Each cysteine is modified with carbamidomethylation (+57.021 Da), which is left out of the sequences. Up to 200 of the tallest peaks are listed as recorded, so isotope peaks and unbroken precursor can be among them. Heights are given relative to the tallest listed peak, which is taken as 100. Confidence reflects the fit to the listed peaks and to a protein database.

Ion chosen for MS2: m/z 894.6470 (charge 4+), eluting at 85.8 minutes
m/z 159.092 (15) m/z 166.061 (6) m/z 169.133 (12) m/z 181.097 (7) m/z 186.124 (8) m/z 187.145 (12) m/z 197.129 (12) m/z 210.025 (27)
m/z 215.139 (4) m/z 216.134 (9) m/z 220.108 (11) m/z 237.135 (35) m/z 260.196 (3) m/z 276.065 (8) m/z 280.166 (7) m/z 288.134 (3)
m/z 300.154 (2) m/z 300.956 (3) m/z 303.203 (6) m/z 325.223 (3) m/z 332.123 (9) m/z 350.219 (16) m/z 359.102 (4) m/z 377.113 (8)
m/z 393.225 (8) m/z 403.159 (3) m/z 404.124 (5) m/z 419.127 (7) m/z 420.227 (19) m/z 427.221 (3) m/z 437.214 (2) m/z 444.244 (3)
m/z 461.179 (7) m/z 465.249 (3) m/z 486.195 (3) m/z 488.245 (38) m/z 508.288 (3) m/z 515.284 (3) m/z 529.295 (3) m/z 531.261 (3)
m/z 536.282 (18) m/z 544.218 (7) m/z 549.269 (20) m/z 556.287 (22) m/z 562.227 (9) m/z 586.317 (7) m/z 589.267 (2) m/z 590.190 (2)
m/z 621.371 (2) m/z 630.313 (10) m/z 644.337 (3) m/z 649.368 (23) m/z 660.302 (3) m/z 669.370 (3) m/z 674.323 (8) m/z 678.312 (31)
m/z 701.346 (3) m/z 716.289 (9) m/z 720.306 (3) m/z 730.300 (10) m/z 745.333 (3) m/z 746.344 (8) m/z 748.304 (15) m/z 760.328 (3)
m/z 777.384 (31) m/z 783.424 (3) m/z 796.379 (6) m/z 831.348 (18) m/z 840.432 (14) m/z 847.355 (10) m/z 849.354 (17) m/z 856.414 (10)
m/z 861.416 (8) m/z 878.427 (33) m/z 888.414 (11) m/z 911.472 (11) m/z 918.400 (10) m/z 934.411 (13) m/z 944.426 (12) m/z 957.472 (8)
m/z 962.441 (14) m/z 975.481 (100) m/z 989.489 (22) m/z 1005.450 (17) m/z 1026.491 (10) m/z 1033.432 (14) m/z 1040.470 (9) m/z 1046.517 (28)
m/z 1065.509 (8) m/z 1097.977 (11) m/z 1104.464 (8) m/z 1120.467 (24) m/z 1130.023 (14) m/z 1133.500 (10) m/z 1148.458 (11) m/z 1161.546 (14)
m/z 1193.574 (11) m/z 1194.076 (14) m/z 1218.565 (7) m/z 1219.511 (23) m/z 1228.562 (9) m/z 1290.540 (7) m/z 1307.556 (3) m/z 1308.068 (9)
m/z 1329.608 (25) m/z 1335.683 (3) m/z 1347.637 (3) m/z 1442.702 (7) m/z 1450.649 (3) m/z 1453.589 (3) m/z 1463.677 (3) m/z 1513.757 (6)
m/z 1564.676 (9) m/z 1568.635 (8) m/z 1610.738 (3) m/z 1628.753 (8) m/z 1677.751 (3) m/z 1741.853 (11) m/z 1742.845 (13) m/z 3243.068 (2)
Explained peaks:
159.092  immonium W
186.124  b(2)
187.145  TI-CO internal
197.129  TI-H2O internal
215.139  TI internal
216.134  SK internal
260.196  y(2)
276.065  CD internal
288.134  TW internal
359.102  CDT-H2O internal
377.113  CDT internal
403.159  DTW internal
420.227  y(3)
427.221  PTVE internal
444.244  SKID internal
461.179  b(4)
488.245  y(8) 2+
531.261  y(4)-H2O
544.218  b(5)-H2O
549.269  y(4)
562.227  b(5)
660.302  y(5)-H2O
678.312  y(5)
716.289  PTVEEC internal
730.300  b(6)-H2O
748.304  b(6)
777.384  y(6)
831.348  b(7)-H2O
849.354  b(7)
878.427  y(7)
944.426  b(8)-H2O
957.472  y(8)-H2O
962.441  b(8)
975.481  y(8)
1005.450  y(26) 3+
1040.470  y(18) 2+
1046.517  y(9)
1097.977  y(19) 2+
1133.500  y(20) 2+
1161.546  y(10)
1307.556  y(23) 2+
Best hit: GKCDTWTINSFADGESKIDCQ[+0.9840]DAPTVEECIK, probability 65%
Observed mass: 3574.559 Da

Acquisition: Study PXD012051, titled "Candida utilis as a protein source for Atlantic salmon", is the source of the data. In terms of species, the sample is from Salmo salar. Plasma diluted to 40 µg protein, in-solution trypsin digestion, ZipTip C18 cleanup; nanoLC on 50 cm Acclaim PepMap C18 coupled to Q Exactive, DDA top-10 HCD, label-free MS1 quantification with MaxQuant. Proteins were proteolysed with trypsin. Run on Q Exactive.